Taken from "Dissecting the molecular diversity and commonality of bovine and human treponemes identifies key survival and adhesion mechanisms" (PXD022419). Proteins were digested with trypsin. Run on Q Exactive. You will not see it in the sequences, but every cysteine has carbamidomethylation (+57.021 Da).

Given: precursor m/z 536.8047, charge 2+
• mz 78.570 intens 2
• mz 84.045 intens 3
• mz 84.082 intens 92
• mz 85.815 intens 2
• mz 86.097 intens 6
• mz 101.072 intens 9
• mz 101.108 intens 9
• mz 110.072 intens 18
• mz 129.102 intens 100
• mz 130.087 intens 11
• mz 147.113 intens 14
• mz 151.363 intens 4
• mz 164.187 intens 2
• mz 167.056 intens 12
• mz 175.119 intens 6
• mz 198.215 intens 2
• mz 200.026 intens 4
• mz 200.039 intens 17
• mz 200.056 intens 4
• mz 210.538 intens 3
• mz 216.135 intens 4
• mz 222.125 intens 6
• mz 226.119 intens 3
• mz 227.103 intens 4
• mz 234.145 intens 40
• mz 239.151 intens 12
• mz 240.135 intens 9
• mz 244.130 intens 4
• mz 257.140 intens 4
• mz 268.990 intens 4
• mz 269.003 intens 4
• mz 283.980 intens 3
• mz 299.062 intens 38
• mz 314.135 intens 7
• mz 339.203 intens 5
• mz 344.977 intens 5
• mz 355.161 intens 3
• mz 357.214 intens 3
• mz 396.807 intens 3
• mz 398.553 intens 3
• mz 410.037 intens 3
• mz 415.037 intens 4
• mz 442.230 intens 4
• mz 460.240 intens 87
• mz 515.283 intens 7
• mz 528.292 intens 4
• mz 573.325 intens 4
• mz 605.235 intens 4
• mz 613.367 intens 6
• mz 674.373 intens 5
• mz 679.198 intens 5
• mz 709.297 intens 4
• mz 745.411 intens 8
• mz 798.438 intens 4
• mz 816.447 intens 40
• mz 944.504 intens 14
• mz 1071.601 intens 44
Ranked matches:
1) KQAATLPESK (prob. 99%)
Modifications: none | Calculated mass: 1071.5924 Da | Cleavages seen: 8 of 9 | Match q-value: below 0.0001 | Measured neutral mass: 1071.595 Da | Order not shown by the fragments: P7-E8
Annotated peaks: y1 (147.113), y2 (234.145), y4 (460.240), y5 (573.325), y6 (674.373), y7 (745.411), y8 (816.447), y9 (944.504), b6 (613.367), y1-H2O (129.102), y1-NH3 (130.087), y2-H2O (216.135), y4-H2O (442.230), y8-H2O (798.438), b2-H2O (239.151), b2-NH3 (240.135), a1 (101.108), parent-NH3++ (528.292), internal AAT-H2O (226.119), internal AAT (244.130), internal PES (314.135), internal AATL (357.214), immonium E-H2O (84.045), immonium K-NH3 (84.082), immonium L/I (86.097), immonium Q (101.072)